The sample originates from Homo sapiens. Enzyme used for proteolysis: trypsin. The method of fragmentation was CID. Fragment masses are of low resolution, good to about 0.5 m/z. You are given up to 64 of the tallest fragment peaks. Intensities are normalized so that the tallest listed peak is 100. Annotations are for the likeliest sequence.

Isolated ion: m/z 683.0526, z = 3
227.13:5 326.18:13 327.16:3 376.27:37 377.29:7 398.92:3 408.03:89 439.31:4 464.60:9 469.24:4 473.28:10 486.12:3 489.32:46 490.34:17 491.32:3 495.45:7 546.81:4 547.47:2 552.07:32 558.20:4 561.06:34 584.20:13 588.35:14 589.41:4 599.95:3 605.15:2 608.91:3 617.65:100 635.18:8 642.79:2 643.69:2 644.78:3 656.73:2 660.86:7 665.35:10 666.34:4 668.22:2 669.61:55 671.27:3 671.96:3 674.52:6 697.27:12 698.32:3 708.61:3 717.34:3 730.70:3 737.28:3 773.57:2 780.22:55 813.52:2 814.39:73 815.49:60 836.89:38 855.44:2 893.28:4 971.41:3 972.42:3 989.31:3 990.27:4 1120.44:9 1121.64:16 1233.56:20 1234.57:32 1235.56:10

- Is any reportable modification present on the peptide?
  Yes. Modification entry: a TMT 6/10/11-plex tag on the N-terminus and a TMT 6/10/11-plex tag on K14.

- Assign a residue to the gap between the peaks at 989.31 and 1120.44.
  They sit 131.13 apart, and that matches methionine (M) (residue mass 131.04).

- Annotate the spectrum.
  y1 +K(tmt) (376.27), y2 +I (489.32), y3 +V (588.35), y4 +E (717.34), y5 +P (814.39), y5^2 (408.03), y6^2 +I (464.60), b7 (989.31), b8 +M (1120.44), b8^2 (561.06), b9 +I (1233.56), b9^2 (617.65), b12^2 +PEV (780.22), b13^2 +I (836.89), b7-18 (971.41), b10-18^2 (656.73), y1+i (377.29), y2+i (490.34), y3+i (589.41)

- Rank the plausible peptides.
  1. (tmt)-ELDTVDSMIPEVIK(tmt): 0.99